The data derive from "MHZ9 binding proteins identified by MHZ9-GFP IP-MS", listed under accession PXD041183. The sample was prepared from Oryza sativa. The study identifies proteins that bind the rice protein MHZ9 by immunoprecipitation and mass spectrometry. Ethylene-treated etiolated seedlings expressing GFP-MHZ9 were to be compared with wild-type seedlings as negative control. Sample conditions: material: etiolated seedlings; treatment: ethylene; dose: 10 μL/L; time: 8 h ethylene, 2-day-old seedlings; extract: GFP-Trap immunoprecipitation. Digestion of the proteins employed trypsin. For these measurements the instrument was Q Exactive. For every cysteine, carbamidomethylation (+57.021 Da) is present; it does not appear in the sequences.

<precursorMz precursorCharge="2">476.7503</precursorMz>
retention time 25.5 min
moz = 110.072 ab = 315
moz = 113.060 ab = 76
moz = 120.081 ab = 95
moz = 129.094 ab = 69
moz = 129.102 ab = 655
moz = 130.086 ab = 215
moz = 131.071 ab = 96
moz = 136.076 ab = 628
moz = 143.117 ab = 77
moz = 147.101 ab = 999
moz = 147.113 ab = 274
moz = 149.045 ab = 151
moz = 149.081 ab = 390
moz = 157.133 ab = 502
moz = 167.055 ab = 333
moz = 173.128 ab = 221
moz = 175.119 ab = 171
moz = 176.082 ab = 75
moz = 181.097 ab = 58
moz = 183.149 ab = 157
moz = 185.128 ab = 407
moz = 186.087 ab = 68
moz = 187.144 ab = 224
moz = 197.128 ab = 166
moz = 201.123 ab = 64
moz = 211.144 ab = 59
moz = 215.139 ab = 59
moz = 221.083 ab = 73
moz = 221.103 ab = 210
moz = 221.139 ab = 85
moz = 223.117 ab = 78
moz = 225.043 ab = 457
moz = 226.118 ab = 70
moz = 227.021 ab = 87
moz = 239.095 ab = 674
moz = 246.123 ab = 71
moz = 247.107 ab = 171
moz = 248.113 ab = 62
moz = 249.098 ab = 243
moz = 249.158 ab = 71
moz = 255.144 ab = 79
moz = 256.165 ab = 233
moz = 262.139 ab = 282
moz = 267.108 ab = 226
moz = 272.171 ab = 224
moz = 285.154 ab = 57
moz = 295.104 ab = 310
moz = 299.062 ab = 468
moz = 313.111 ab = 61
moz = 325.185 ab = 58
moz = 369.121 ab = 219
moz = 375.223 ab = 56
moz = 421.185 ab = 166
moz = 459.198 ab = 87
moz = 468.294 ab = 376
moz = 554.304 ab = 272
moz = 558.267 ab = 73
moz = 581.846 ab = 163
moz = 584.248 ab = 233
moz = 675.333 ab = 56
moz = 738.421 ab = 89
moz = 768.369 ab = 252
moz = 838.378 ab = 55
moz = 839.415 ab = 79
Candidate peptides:
  LAALYCNK (almost certain, 99%)
Calculated monoisotopic mass: 951.4848 Da
Intensity explained: 28%
Cleavages seen: 6 of 7
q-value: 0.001
Precursor neutral mass: 951.486 Da
Fragment assignments: 129.102 -> y1-H2O+, 136.076 -> imm(Y), 157.133 -> a2+, 185.128 -> b2+, 147.113 -> y1+, 768.369 -> y6+, 584.248 -> y4+, 256.165 -> b3+, 130.086 -> y1-NH3+, 421.185 -> y3+, 839.415 -> y7+